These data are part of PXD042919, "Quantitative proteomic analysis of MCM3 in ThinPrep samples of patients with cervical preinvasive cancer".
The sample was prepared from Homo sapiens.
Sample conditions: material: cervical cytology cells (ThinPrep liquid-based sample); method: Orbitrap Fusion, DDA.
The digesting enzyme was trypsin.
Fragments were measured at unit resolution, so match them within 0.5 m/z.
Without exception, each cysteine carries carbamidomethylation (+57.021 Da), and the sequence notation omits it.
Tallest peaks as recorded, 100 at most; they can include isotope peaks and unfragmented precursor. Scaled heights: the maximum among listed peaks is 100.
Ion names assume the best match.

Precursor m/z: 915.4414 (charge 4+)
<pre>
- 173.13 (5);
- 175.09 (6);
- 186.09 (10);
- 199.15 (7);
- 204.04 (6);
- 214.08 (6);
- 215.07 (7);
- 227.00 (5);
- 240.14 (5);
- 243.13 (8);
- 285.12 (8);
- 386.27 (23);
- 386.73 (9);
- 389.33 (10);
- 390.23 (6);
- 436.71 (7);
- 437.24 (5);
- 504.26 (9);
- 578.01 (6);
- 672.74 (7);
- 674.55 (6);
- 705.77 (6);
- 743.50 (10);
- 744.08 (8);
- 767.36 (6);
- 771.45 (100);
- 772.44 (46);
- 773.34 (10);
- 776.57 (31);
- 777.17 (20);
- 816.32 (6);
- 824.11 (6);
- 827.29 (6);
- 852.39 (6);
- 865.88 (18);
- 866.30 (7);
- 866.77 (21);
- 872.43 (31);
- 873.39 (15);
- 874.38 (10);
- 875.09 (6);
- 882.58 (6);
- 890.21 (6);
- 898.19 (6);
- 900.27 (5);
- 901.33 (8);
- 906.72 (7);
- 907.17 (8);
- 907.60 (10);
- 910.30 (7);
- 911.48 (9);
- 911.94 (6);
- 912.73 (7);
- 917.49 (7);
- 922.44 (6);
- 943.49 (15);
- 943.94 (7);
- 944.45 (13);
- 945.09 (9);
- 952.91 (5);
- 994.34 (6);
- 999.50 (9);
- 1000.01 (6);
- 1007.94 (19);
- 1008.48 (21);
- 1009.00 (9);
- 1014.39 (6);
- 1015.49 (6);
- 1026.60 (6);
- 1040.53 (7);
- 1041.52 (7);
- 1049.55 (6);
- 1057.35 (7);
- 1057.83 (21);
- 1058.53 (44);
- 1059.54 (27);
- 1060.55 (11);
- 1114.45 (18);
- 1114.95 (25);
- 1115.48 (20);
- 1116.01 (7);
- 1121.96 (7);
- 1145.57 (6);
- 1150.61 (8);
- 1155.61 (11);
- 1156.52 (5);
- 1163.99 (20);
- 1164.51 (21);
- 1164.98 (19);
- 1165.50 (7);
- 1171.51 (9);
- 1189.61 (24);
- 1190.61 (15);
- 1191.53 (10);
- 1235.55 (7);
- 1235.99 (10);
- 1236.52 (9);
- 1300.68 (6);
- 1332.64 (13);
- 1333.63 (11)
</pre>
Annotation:
y1 +R 175.09
y3 +LT 389.33
y4 +D 504.26
y7 +PGI 771.45
y7 2+ 386.27
y8 +T 872.43
y8 2+ 436.71
y9 +A 943.49
y10 +D 1058.53
y11 +M 1189.61
y12 +E[+14.0157] 1332.64
b2 +KN 243.13
b6 767.36
b8 +MK 1026.60
b13 2+ 816.32
b14 2+ +V 865.88
b16 2+ +VG 943.94
b18 2+ +QV 1057.83
b19 2+ +N 1114.95
b20 2+ +V 1164.51
b20 3+ 776.57
b21 2+ +E[+14.0157] 1235.99
y10-H2O 1040.53
a2 215.07
b19 3+ or b12-H2O 2+ 743.50
b17 2+ or y27 3+ 1007.94
y11-H2O or y31-H2O 3+ 1171.51
y7 isotope 772.44
y8 isotope 873.39
y10 isotope 1059.54
y11 isotope 1190.61
y12 isotope 1333.63
Putative peptide: KNHEEEMKEFSNQVVGQVNVE[+14.0157]MDATPGIDLTR
Estimated probability: 0.90
Runners-up: none
Calculated mass: 3657.7403 Da | Cleavages seen: 17 of 31 | Protein: Keratin, type I cytoskeletal 13 (KRT13, P13646) | Residues: 241-272 | Precursor neutral mass: 3657.736 Da | Residues whose order the peaks leave open: K1-N2, H3-E6, M7-K8, E9-Q13, V15-G16, Q17-V18, P26-I28, L30-T31